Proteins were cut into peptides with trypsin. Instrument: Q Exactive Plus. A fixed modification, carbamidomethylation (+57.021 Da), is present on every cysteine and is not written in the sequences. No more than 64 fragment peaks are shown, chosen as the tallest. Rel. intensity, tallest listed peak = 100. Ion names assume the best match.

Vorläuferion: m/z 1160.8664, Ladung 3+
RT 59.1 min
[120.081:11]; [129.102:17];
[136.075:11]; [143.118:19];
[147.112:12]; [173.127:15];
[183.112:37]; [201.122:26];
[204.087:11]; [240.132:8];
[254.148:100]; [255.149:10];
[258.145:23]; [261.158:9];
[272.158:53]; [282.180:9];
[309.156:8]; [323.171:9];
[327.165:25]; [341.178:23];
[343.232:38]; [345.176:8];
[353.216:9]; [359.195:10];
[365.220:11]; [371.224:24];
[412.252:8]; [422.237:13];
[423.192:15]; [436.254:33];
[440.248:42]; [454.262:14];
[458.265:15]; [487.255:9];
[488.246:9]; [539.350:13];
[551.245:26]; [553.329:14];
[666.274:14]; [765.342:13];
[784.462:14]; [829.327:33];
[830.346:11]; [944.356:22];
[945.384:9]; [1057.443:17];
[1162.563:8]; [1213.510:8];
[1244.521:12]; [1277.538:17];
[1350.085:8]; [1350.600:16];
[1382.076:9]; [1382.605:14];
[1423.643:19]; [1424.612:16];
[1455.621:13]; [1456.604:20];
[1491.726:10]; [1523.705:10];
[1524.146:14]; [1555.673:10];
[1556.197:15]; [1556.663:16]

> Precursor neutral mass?
Applying (m/z − 1.00728) × 3 yields 3479.577 Da.

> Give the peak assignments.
[(147.112, "y1"), (423.192, "y3"), (551.245, "y4"), (666.274, "y5"), (829.327, "y6"), (944.356, "y7"), (1057.443, "y8"), (1277.538, "y10"), (1382.076, "y22²⁺"), (1455.621, "y23²⁺"), (1555.673, "y25²⁺"), (201.122, "b2"), (272.158, "b3"), (371.224, "b4"), (458.265, "b5"), (129.102, "y1-H2O"), (258.145, "y2-H2O"), (1350.085, "y22-CH4SO²⁺"), (183.112, "b2-H2O"), (254.148, "b3-H2O"), (353.216, "b4-H2O"), (440.248, "b5-H2O"), (553.329, "b6-H2O"), (173.127, "a2"), (343.232, "a4"), (261.158, "internal IF"), (345.176, "internal SAVS"), (120.081, "immonium F"), (136.075, "immonium Y")]

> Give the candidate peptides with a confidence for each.
ISAVSIFFETM(ox)PYRLDESTGYIDYDQM(ox)EK (confident)

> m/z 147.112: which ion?
mz=147.112; ion=y1; description=the last residue (K), charge 1+

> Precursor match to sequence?
Calculation gives m/z 1160.8669, hence an error of -0.4 ppm.

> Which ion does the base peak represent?
m/z 254.148 is assigned as b3-H2O, that is, the first 3 residues (ISA), charge 1+ after loss of water.